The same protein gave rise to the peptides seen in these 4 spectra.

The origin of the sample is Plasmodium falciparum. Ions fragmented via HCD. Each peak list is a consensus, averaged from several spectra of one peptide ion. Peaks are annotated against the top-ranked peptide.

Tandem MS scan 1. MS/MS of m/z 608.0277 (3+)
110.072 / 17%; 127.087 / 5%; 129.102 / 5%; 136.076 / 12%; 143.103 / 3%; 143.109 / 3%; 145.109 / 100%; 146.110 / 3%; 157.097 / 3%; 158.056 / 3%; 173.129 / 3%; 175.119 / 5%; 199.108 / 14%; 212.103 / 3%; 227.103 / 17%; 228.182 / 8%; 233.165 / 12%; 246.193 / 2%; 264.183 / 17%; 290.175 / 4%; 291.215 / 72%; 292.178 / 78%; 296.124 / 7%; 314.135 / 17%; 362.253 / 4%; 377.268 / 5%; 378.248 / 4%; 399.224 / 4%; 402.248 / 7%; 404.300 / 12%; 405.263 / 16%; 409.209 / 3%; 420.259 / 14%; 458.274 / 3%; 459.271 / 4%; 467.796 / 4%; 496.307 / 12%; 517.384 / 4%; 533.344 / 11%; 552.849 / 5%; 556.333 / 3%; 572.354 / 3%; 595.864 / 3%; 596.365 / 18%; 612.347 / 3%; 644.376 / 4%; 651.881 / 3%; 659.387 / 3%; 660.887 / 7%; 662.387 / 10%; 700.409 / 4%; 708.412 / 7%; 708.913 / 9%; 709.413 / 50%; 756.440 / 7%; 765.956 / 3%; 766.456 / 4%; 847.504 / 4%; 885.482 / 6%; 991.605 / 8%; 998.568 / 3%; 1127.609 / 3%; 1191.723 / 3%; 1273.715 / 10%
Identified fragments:
intact tag: 145.109
y1++: 146.110
int. PE-CO: 199.108
int. PE: 227.103
a1+: 264.183
y1+: 291.215
b1+: 292.178
int. PES-H2O: 296.124
int. PES: 314.135
a2+: 377.268
y2-H2O+: 402.248
b2+: 405.263
y2+: 420.259
int. GK(+144.10)E: 459.271
y5++: 467.796
y6++: 496.307
y3+: 533.344
y7++: 552.849
int. IGK(+144.10)E: 572.354
y8++: 596.365
y4-H2O+: 644.376
y9-H2O++: 651.881
y9++: 660.887
y4+: 662.387
y10-H2O++: 700.409
y10++: 709.413
int. PESIGK(+144.10): 756.440
y11++: 765.956
y11++ iso1: 766.456
y6+: 991.605
y8+: 1191.723
Proposed peptide: (+144.10)-FIPESIGK(+144.10)EIEK(+144.10) [high, 99%]

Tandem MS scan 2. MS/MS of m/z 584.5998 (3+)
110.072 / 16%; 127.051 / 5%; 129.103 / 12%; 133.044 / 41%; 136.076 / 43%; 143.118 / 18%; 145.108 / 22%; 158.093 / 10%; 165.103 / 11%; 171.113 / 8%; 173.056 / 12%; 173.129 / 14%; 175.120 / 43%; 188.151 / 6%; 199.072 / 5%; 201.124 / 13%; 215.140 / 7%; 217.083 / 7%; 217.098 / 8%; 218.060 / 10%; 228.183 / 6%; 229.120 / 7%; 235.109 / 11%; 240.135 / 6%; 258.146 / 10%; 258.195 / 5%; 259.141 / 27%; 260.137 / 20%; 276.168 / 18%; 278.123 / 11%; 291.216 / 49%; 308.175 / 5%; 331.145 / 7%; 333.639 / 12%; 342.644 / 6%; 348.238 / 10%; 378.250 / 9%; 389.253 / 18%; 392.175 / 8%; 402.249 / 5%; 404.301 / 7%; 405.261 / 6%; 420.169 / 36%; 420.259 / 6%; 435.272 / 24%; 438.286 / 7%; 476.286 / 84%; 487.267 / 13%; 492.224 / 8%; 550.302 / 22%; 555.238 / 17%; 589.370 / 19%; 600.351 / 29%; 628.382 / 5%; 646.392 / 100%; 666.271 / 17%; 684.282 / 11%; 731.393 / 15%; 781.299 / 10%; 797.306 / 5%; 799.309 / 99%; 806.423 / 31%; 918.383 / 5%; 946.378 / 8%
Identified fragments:
immonium C(cam): 133.044
immonium Y: 136.076
int. GL-CO: 143.118
intact tag: 145.108
y1-NH3+: 158.093
int. GL: 171.113
int. LS-CO: 173.129
y1+: 175.120
int. TD-H2O: 199.072
int. LS: 201.124
int. IT: 215.140
int. TD: 217.083
int. C(+57.02)G: 218.060
int. GLS-H2O: 240.135
int. GLS: 258.146
y2-NH3+: 259.141
b1+: 260.137
y2+: 276.168
int. C(+57.02)GL: 331.145
y3+: 389.253
a2+: 392.175
b2+: 420.169
y4+: 476.286
a3+: 555.238
y5+: 589.370
y6-H2O+: 628.382
y6+: 646.392
b4-H2O+: 666.271
b4+: 684.282
b5-H2O+: 781.299
b5+: 799.309
y7+: 806.423
a6+: 918.383
b6+: 946.378
Proposed peptide: (+144.10)-DC(+57.02)YTDFC(+57.02)GLSITR [high, 99%]

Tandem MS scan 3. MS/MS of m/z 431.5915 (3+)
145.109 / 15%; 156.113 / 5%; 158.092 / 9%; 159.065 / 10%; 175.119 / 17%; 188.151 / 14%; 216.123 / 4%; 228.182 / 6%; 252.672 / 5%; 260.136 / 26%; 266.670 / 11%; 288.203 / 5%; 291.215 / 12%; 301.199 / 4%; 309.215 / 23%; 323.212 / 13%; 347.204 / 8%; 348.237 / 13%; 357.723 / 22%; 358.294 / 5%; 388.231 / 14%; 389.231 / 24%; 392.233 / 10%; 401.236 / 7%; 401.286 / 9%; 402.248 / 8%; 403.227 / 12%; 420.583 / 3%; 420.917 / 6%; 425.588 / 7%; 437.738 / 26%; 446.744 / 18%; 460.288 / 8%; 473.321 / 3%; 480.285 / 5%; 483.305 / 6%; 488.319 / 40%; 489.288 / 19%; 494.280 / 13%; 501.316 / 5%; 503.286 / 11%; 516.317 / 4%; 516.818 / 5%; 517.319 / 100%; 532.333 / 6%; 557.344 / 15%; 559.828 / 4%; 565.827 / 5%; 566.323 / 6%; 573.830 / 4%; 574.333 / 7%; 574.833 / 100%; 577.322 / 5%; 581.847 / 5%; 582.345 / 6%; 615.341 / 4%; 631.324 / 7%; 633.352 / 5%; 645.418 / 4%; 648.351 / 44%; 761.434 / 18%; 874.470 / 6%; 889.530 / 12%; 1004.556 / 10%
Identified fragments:
intact tag: 145.109
y1-NH3+: 158.092
y1+: 175.119
b1+: 260.136
b2++: 266.670
y2+: 288.203
b3++: 323.212
y3+: 401.286
b4++: 403.227
precursor-H2O+++: 425.588
b5-H2O++: 437.738
b5++: 446.744
y4+: 488.319
b6-H2O++: 494.280
b6++: 503.286
y7++: 517.319
b2+: 532.333
b7++: 559.828
y5-NH3+: 631.324
int. K(+144.10)LC(+57.02)S: 633.352
b3+: 645.418
y5+: 648.351
y6+: 761.434
b5-H2O+: 874.470
Proposed peptide: (+144.10)-DK(+144.10)LC(+57.02)SLIR [high, 99%]

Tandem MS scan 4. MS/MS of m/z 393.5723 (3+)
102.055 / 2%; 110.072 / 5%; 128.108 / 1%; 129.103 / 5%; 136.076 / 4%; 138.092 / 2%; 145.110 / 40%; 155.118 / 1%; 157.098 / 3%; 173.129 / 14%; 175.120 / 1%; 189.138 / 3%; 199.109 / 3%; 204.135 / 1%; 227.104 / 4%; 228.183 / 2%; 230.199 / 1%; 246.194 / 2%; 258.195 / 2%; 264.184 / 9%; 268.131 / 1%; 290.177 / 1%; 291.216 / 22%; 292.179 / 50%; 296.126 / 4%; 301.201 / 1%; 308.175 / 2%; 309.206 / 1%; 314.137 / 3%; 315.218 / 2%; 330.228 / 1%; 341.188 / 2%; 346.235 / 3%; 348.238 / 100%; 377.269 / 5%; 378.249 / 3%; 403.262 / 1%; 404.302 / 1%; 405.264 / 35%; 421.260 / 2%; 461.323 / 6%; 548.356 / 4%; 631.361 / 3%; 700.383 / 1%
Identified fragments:
immonium E: 102.055
intact tag: 145.110
int. PE-CO: 199.109
int. PE: 227.104
a1+: 264.184
y1+: 291.216
b1+: 292.179
int. PES-H2O: 296.126
int. PES: 314.137
y2-H2O+: 330.228
y2+: 348.238
a2+: 377.269
b2+: 405.264
y3+: 461.323
y4+: 548.356
b4+: 631.361
b5-H2O+: 700.383
Proposed peptide: (+144.10)-FIPESIGK(+144.10) [high, 99%]

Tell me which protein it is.
Small ribosomal subunit protein eS1 (RPS3A, O97313).

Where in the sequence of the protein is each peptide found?
DCYTDFCGLSITR (95-107), DKLCSLIR (108-115), FIPESIGK (188-195), FIPESIGKEIEK (188-199).

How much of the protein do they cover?
Together they cover 33 out of 262 residues (13%).